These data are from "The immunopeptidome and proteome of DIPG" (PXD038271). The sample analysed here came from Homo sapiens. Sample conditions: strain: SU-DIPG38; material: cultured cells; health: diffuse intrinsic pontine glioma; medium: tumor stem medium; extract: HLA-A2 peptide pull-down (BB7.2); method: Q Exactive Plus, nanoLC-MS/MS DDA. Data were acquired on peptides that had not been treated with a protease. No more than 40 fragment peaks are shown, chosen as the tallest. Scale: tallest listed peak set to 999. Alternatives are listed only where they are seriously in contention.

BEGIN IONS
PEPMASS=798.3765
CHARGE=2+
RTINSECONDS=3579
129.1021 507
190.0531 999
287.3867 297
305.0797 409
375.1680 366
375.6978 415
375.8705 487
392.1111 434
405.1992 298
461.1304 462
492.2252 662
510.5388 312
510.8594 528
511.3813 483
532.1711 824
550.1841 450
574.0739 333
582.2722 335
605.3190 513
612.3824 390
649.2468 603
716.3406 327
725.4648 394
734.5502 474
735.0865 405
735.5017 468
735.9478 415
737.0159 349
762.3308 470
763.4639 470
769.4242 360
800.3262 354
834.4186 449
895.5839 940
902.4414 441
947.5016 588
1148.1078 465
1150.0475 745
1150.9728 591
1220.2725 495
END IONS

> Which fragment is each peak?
[(405.1992, "y3"), (492.2252, "y4"), (605.3190, "y5"), (834.4186, "y7"), (947.5016, "y8"), (190.0531, "b1"), (305.0797, "b2"), (392.1111, "b3"), (550.1841, "b5"), (649.2468, "b6"), (762.3308, "b7"), (716.3406, "y6-NH3"), (461.1304, "b4-H2O"), (532.1711, "b5-H2O")]

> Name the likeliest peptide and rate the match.
(+42.01)-M(+15.99)DSSAVITQISKEE
Confidence in the match: 0.99
Lower-ranked matches: none found

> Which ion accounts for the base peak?
The ion b1 gives the peak at m/z 190.0531; it corresponds to the first residue (M), charge 1+.